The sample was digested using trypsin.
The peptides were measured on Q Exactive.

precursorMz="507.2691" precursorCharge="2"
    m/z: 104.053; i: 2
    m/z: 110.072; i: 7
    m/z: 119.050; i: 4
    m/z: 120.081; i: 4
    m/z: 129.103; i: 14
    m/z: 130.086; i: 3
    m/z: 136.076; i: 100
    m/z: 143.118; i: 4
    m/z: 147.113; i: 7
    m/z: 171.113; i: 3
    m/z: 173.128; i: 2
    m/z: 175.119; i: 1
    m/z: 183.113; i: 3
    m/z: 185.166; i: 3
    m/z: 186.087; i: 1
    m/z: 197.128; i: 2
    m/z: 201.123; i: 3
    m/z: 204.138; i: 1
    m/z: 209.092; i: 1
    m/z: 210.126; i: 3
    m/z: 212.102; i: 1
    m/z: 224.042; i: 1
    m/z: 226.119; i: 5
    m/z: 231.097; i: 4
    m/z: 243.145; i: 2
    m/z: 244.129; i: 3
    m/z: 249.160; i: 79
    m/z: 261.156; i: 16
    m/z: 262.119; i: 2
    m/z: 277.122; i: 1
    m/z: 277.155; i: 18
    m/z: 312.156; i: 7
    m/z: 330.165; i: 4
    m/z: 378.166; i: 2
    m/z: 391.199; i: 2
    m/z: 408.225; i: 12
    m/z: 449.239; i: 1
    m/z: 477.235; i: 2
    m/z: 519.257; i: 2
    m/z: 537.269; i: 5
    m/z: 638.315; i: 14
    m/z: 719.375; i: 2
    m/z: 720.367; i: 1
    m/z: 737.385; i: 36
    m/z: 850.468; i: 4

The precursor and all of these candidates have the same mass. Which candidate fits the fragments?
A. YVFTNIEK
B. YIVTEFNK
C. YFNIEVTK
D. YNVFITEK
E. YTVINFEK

Choice B, YIVTEFNK. Matched b and y fragment ions: 2 for A, 8 for B, 2 for C, 2 for D and 3 for E.

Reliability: very high
What each peak is:
| m/z | ion |
|---|---|
| 147.113 | y1 |
| 261.156 | y2 |
| 408.225 | y3 |
| 537.269 | y4 |
| 638.315 | y5 |
| 737.385 | y6 |
| 850.468 | y7 |
| 277.155 | b2 |
| 129.103 | y1-H2O |
| 130.086 | y1-NH3 |
| 243.145 | y2-H2O |
| 244.129 | y2-NH3 |
| 391.199 | y3-NH3 |
| 519.257 | y4-H2O |
| 719.375 | y6-H2O |
| 249.160 | a2 |
| 173.128 | int(VT-CO) |
| 183.113 | int(VT-H2O) |
| 201.123 | int(VT) |
| 231.097 | int(TE) |
| 262.119 | int(FN) |
| 312.156 | int(VTE-H2O) |
| 330.165 | int(VTE) |
| 378.166 | int(TEF) |
| 477.235 | int(VTEF) |
| 120.081 | imm(F) |
| 136.076 | imm(Y) |